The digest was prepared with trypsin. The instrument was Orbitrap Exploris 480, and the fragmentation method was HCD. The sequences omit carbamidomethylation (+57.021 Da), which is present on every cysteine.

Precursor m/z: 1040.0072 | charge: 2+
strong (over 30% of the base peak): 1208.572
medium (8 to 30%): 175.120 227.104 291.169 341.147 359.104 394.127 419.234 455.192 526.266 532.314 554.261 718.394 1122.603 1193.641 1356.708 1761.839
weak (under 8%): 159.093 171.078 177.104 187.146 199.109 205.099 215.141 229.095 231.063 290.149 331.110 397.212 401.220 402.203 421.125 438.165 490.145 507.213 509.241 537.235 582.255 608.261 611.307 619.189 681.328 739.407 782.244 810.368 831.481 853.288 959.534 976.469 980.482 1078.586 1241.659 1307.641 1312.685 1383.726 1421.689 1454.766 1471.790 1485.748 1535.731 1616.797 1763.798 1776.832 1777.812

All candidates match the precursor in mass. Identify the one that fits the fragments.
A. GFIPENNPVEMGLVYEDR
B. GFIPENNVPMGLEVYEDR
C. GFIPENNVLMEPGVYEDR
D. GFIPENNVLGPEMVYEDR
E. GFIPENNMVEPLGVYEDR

Candidate B. For the b and y ions, the match counts are 9 for A, 12 for B, 10 for C, 10 for D and 9 for E.

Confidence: near certain
Peaks accounted for: 175.120 = y1 | 177.104 = a2 | 205.099 = b2 | 290.149 = y2 | 341.147 = internal-PEN | 455.192 = internal-PENN | 507.213 = internal-VYED | 526.266 = b5-H2O | 554.261 = internal-PENNV | 582.255 = y4 | 681.328 = y5 | 810.368 = y6 | 980.482 = y8 | 1208.572 = y10 | 1307.641 = y11 | 1421.689 = y12 | 1535.731 = y13 | 1761.839 = y15